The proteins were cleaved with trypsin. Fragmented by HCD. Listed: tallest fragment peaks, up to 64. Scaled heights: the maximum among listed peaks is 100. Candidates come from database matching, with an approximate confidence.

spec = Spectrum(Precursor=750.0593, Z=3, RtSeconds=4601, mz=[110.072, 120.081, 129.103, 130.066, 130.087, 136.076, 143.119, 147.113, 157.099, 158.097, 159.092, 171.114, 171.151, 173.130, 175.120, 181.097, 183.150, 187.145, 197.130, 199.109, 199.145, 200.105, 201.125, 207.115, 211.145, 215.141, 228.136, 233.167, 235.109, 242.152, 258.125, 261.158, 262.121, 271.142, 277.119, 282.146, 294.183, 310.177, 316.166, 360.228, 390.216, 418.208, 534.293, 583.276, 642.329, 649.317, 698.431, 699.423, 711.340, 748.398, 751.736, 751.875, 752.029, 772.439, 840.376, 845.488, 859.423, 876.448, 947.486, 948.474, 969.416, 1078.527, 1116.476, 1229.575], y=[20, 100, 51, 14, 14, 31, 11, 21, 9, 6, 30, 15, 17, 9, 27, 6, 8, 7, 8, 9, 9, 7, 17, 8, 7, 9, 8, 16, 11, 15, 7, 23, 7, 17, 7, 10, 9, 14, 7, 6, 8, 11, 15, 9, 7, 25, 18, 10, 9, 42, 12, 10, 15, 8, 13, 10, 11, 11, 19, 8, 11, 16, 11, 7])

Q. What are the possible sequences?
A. GVNFIQIPTTVMAQVDSSVGGK - 0.99

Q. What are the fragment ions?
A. 147.113 y1, 261.158 y3, 360.228 y4, 534.293 y6, 649.317 y7, 748.398 y8, 876.448 y9, 947.486 y10, 1078.527 y11, 157.099 b2, 271.142 b3, 418.208 b4, 772.439 b7, 130.087 y1-NH3, 859.423 y9-NH3, 642.329 b6-NH3, 129.103 a2, 390.216 a4, 171.114 int. PT-CO, 173.130 int. TV-CO, 181.097 int. PT-H2O, 183.150 int. IP-CO, 199.109 int. PT, 200.105 int. AQ, 201.125 int. TV, 211.145 int. IP, 228.136 int. QV, 242.152 int. IQ, 262.121 int. NF, 120.081 F immonium

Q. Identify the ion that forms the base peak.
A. The peak at m/z 120.081 is F immonium: the immonium ion of phenylalanine.

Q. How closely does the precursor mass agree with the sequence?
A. The expected m/z is 750.0596, making the error -0.4 ppm.

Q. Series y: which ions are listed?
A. y1, y3, y4, y6, y7, y8, y9, y10 and y11.

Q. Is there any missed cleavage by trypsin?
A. No, none.